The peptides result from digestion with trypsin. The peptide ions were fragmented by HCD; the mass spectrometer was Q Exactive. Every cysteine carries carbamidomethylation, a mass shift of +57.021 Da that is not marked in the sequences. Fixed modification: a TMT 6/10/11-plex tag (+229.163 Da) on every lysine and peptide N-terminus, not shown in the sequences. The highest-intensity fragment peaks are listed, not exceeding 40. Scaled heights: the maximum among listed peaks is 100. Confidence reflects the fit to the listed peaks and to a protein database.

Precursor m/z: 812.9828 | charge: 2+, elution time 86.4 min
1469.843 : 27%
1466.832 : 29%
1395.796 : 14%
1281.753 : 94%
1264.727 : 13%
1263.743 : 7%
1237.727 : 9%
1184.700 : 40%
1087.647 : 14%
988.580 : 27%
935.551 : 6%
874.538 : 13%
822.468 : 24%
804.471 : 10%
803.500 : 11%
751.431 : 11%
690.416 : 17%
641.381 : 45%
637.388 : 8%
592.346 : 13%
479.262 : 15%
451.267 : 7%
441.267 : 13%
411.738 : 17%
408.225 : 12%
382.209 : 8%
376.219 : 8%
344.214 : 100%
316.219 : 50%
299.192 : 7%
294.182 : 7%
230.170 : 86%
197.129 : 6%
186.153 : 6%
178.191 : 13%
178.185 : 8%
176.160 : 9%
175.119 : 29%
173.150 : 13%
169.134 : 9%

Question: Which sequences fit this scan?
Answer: {"NPPVNAISTTLLR": "secure"}

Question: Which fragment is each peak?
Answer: 169.13 = int(PV-CO), 175.12 = y1, 197.13 = int(PV), 230.17 = tag ion, 294.18 = int(PPV), 316.22 = a1, 344.21 = b1, 382.21 = int(PVNA), 408.23 = int(PPVN), 441.27 = b2, 479.26 = int(PPVNA), 592.35 = int(PPVNAI), 637.39 = b4, 641.38 = y12^2, 690.42 = y6, 751.43 = b5, 803.50 = y7, 804.47 = prec-NH3^2, 822.47 = b6, 874.54 = y8, 935.55 = b7, 988.58 = y9, 1087.65 = y10, 1184.70 = y11, 1263.74 = y12-H2O, 1264.73 = y12-NH3, 1281.75 = y12

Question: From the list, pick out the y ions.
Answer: y1, y6, y7, y8, y9, y10, y11 and y12.

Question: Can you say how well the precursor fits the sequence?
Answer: Theoretical m/z 812.9828; mass error 0.0 ppm.

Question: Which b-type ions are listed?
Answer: b1, b2, b4, b5, b6 and b7.